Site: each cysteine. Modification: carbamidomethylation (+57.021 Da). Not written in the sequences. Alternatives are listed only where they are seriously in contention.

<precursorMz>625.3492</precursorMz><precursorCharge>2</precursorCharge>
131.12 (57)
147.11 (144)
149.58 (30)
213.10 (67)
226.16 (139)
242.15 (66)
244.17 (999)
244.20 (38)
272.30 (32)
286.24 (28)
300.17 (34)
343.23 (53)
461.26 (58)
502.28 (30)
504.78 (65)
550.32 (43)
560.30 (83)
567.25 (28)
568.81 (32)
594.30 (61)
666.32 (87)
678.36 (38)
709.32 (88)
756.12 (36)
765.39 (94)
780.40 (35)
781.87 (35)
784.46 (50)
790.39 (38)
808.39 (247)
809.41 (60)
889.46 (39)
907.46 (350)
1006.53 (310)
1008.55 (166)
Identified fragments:
y1: 147.11
y2-H2O: 226.16
b2: 242.15
y2: 244.17
y3: 343.23
y8^2: 461.26
y9^2: 504.78
y10-NH3^2: 560.30
y10^2: 568.81
b5: 594.30
b6: 709.32
a7: 780.40
y7: 784.46
b7-H2O: 790.39
b7: 808.39
b8-H2O: 889.46
b8: 907.46
b9: 1006.53
y9: 1008.55
Putative peptide: IQSHQDVVVPK (confidence 99%)
Modifications: none
Calculated monoisotopic mass: 1248.6826 Da
Precursor mass error: +1.0 ppm
Intensity explained: 80%
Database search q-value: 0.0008
Protein: Large ribosomal subunit protein uL6 (BV898_17134, A0A9X6NH59)
Location: 66-76
Protein's organism: Hypsibius exemplaris
Observed mass: 1248.684 Da
Order not shown by the fragments: none

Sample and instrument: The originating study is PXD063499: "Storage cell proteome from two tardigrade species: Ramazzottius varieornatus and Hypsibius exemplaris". Organisms in this study: Ramazzottius varieornatus and Hypsibius exemplaris. The sample: material: storage cells; treatment: starved 48 h. Digestion of the proteins employed trypsin. Fragmentation: HCD; instrument: Orbitrap Exploris 480.